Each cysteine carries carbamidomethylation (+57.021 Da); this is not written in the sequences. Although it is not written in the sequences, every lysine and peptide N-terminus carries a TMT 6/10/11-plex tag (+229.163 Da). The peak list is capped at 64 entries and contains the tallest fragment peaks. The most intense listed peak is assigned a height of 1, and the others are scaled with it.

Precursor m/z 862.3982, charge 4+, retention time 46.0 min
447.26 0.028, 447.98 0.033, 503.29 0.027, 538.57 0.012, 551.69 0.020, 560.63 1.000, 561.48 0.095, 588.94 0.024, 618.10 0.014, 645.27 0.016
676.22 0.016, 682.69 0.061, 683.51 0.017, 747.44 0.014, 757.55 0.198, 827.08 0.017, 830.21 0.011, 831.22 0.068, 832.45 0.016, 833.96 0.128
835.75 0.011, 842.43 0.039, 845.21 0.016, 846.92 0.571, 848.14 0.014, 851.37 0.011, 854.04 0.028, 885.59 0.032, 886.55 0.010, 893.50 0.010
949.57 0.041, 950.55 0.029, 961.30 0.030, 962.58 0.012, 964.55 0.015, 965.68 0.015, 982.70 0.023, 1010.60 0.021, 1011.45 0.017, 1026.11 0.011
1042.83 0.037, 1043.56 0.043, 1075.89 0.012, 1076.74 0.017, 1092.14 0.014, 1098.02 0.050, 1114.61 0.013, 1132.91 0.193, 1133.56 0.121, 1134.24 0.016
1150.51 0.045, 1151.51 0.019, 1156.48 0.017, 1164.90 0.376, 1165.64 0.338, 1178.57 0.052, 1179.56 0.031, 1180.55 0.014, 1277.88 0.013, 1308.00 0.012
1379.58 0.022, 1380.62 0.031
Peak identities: 447.26 (y(5)^2+), 503.29 (b(3)), 560.63 (y(7)^2+), 682.69 (y(9)^2+), 842.43 (b(15)^2+), 949.57 (b(7)), 950.55 (b(7) 13C), 1164.90 (b(20)^2+), 1178.57 (b(10)), 1179.56 (b(10) 13C)
Interpretation: GTDM[Oxidation]LADGGDGGEFDREDEDPEYKPTR
Reliability: fairly confident
Runners-up: nothing close
PTMs: oxidation on M4 | Molecular formula: C138[13C]8H222N36[15N]2O56S | Mass error: +0.4 ppm | Matched intensity: 40% | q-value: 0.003 | Protein's organism: Homo sapiens | Neutral mass: 3445.564 Da | Stretches of unproven order: G1-D3, M4-D7, G8-D10, G11-D15, R16-D18, E19-D20, P21-E22, Y23-R27

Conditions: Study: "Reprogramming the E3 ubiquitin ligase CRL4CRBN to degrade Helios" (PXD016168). Taxonomy: Homo sapiens. Sample conditions: run type: fraction series; strain: Jurkat; material: cells; health: T-cell acute lymphoblastic leukemia cell line; time: 4 hours; tmt channels: vehicle (DMSO) x3, ALV1 1 µM, ALV2 1 µM; fraction: 11. Protein cleavage by trypsin. Instrument: Orbitrap Fusion Lumos; fragmentation: CID. Low-resolution MS/MS; allow 0.5 m/z on fragment masses.